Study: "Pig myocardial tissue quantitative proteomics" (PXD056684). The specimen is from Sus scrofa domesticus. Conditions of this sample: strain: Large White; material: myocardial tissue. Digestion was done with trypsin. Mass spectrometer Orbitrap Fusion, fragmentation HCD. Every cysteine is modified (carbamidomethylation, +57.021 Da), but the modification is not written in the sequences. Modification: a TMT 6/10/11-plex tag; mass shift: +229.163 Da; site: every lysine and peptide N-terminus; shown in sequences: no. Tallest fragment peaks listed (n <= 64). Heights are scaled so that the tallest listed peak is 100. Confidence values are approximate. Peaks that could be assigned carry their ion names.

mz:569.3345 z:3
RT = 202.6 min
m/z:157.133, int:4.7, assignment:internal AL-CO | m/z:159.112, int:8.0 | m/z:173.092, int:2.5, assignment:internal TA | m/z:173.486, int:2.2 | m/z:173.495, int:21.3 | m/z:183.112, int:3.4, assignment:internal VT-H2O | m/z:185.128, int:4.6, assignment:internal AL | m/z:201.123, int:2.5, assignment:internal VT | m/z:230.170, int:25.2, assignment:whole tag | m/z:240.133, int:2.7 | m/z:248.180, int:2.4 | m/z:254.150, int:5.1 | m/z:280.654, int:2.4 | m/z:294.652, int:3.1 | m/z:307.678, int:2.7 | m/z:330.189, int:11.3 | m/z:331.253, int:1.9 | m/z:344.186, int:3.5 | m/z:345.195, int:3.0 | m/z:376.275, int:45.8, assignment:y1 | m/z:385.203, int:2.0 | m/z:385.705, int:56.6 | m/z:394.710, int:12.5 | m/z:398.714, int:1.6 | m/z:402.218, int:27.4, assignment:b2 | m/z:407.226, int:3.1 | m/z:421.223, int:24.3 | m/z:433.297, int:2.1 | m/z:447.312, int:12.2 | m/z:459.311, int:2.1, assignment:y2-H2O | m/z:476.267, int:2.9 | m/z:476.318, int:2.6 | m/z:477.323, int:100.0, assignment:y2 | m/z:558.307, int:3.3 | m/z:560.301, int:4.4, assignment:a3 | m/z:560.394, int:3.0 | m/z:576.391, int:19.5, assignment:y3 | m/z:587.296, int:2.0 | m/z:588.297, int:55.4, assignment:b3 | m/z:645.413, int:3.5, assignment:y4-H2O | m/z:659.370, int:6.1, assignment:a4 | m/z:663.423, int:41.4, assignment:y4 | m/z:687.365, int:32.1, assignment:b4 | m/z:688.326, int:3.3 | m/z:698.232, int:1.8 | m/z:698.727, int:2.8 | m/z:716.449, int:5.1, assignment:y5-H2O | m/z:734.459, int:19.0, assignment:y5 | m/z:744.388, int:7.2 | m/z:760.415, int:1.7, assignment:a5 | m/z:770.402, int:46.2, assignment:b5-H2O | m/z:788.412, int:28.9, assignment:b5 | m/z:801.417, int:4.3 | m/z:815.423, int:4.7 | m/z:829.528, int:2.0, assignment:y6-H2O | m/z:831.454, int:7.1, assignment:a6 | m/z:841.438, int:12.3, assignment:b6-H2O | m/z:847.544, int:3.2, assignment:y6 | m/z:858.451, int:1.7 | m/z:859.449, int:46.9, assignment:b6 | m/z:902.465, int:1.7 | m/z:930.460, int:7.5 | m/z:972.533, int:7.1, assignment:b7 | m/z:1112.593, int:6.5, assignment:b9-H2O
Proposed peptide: GDWVTALASVTK (confidence 99%)
Mods: only the fixed ones | Molecular formula: C72[13C]8H130N16[15N]2O22 | Calculated mass: 1704.9816 Da | Mass error: +0.0 ppm